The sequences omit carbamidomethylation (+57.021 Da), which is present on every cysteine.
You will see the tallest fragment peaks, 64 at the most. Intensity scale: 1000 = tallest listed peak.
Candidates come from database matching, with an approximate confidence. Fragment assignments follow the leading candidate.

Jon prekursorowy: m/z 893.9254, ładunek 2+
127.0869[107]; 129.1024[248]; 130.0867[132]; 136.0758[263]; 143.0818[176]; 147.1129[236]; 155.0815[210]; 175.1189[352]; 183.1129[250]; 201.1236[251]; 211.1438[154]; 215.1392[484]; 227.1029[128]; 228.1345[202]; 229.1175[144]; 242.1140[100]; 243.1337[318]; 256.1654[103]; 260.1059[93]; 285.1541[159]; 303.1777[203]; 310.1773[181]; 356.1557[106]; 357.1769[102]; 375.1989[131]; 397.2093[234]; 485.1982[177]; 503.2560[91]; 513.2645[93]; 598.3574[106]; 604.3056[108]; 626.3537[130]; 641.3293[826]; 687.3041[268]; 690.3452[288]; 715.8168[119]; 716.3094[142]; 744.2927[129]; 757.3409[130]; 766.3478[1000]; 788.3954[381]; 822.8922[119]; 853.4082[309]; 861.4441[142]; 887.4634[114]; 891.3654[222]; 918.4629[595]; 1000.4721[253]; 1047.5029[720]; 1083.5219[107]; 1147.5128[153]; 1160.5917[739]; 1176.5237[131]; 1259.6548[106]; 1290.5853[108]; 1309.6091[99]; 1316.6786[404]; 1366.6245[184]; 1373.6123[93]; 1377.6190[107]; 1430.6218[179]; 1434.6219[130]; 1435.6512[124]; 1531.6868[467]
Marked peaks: 129.10 y1-18, 130.09 y1-17, 136.08 imm Y, 143.08 b2, 147.11 y1, 242.11 int(PGS), 256.17 b3, 310.18 y2, 356.16 int(PGSN), 397.21 y3, 485.20 int(PGSNE), 641.33 y5, 757.34 y13-18^2, 766.35 y13^2, 788.40 y6, 822.89 y14^2, 887.46 y7, 1047.50 y8, 1176.52 y9, 1290.59 y10, 1373.61 b13-17, 1377.62 y11, 1434.62 y12, 1531.69 y13
Candidate peptides:
1. AALPGSNECVFPFSYK	secure
Modified residues: only the fixed ones; Formula: C82H119N19O24S; Calculated monoisotopic mass: 1785.8396 Da; Precursor error: -1.9 ppm; Bonds covered: 13 of 15; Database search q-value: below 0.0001; From protein: TadE-like domain-containing protein (MXAN_1146, Q1DD67); Order taken from the database: P12-F13

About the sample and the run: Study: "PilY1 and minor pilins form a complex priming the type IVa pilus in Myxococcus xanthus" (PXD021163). Sampled organism(s): Myxococcus xanthus DK 1622. Proteins were cut into peptides with trypsin. The instrument in this experiment was Q Exactive.